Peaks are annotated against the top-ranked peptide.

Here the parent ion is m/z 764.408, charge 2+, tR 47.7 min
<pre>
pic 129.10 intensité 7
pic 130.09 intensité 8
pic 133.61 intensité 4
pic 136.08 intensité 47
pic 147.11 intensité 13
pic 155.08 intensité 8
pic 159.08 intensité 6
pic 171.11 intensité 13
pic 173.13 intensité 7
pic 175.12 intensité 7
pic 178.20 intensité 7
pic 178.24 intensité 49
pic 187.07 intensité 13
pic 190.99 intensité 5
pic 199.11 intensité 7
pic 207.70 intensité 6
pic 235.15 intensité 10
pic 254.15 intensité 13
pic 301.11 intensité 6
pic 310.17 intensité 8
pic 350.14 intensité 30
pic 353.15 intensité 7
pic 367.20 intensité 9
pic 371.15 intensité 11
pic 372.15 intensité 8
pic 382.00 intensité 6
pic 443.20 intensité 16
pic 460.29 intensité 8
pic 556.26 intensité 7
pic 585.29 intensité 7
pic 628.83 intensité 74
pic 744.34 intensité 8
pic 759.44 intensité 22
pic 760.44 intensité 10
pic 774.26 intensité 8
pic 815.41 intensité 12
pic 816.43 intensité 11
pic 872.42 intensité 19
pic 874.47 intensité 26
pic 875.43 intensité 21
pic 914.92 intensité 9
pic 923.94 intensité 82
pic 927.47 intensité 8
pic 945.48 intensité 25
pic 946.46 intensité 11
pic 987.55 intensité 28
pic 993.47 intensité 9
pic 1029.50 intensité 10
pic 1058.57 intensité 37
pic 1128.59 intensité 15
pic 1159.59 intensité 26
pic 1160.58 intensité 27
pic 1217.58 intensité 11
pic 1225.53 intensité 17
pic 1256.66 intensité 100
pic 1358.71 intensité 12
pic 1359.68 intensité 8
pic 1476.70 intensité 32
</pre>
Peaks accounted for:
y1 +K: 147.11
y9: 945.48
y10 +I: 1058.57
y11 +T: 1159.59
y12 +P: 1256.66
y12(2+): 628.83
b2 +AS: 159.08
y1-18: 129.10
y1-17: 130.09
y9-18: 927.47
b3-18: 254.15
imm. Y: 136.08
y11 13C: 1160.58
Proposed sequence: ASIPTIEYLTAAGAK and a sodium ion in place of a proton (+21.982 Da), position not fixed by the fragments (0.40)
Neutral mass: 1526.801 Da

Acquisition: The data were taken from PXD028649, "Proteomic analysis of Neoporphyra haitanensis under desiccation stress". The sample comes from Pyropia haitanensis. The study asks how the intertidal red alga Neoporphyra haitanensis responds at the protein level to desiccation and rehydration cycling. Thalli were air-dried to set relative water contents and then rehydrated. These runs compare fully hydrated thalli with thalli dried to 5% relative water content, using label-free proteomics. Conditions of this sample: material: thalli; treatment: hydrated (control). The proteins were cleaved with trypsin. The instrument in this experiment was Orbitrap Fusion Lumos; ions were fragmented by HCD.